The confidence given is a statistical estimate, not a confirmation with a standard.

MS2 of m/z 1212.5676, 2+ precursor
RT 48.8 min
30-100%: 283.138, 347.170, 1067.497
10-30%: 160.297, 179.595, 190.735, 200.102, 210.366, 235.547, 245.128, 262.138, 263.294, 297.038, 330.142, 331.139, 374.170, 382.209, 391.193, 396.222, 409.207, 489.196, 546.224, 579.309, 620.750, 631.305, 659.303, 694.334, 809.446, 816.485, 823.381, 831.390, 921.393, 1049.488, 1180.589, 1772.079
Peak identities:
* 262.14 = y2 +DK
* 409.21 = y3 +F
* 579.31 = y5 +GL
* 694.33 = y6 +D
* 823.38 = y7 +E
* 1067.50 = y9 +PF
* 1180.59 = y10 +I
* 200.10 = b2 +QA
* 347.17 = b3 +F
* 391.19 = y3-H2O
* 1049.49 = y9-H2O
* 330.14 = b3-NH3
* 245.13 = int. PF
* 374.17 = int. PFE
* 489.20 = int. PFED
* 659.30 = int. PFEDGL
Putative peptide: QAFFSLYDGNTIPFEDGLFDK, probability 90%
Monoisotopic mass: 2423.1321 Da | Error: -4.7 ppm | Bond coverage: 9 of 20 | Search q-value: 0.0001 | Protein's organism: Flavobacterium johnsoniae

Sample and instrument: Sample origin: Flavobacterium johnsoniae UW101. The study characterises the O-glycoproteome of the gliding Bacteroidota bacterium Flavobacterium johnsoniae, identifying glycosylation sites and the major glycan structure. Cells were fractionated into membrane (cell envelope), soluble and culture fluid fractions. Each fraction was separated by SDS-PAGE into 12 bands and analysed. Sample details: strain: UW101; material: soluble fraction; extract: SDS-PAGE gel bands, trypsin digest. The protease used was trypsin. Data were collected on Orbitrap Fusion Lumos.